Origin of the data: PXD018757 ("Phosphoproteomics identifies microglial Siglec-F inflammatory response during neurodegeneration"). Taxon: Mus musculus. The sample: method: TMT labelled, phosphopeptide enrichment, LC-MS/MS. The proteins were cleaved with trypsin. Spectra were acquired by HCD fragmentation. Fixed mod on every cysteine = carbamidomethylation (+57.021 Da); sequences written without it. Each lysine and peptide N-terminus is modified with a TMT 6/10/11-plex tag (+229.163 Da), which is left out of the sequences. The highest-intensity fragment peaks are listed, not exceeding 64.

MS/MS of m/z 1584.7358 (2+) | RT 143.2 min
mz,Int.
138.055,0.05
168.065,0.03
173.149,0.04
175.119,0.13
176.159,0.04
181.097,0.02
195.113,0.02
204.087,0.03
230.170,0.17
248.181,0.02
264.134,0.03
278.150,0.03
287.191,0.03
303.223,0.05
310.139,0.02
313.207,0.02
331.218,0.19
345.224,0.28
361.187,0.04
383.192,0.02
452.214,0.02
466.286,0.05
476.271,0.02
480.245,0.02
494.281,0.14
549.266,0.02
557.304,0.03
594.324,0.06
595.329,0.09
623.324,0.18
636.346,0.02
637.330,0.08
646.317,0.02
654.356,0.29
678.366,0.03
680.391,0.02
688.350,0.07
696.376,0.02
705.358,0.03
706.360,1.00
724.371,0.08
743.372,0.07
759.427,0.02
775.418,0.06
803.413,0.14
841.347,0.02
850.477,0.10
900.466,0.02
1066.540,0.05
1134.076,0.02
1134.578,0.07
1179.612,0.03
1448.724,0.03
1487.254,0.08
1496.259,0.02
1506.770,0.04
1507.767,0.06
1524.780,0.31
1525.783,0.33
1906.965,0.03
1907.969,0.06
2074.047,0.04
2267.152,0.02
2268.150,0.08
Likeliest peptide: TYET[Phospho]PPPS[Phospho]PGLDPTFSNQPVPPDAVR
Match confidence: 99%
PTMs: phosphorylation on T4 and phosphorylation on S8
Elemental formula: C133[13C]4H209N32[15N]O49P2
Error: +3.6 ppm
Intensity explained: 76%
Backbone bonds with an ion: 11 of 25
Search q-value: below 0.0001
Protein: MAGUK p55 subfamily member 2 (Mpp2, Q9WV34)
Position in protein: 114-139
Species: Mus musculus
Observed mass: 3167.457 Da
Order not fixed by the main ion series: T4-S8, P9-D12, P13-F15, S16-Q18, P19-V20, P22-D23, A24-V25
Peaks accounted for: 175.119: y1, 345.224: y3, 557.304: y5, 654.356: y6, 850.477: y8, 1179.612: y11, 1524.780: y14, 1906.965: y18, 331.218: b1, 494.281: b2, 623.324: b3, 636.346: y6-H2O, 637.330: y6-NH3, 705.358: y13-H2O++, 1506.770: y14-H2O, 2267.152: y22-H3PO4, 1134.076: y22-H3PO4++, 476.271: b2-H2O, 706.360: b4-H3PO4, 803.413: b5-H3PO4, 900.466: b6-H3PO4, 303.223: a1, 466.286: a2, 595.329: a3, 195.113: PP internal, 310.139: PPD internal, 383.192: PGLD internal, 480.245: PGLDP internal, 230.170: whole tag, 1507.767: y14-H2O iso1, 1525.783: y14 iso1, 1907.969: y18 iso1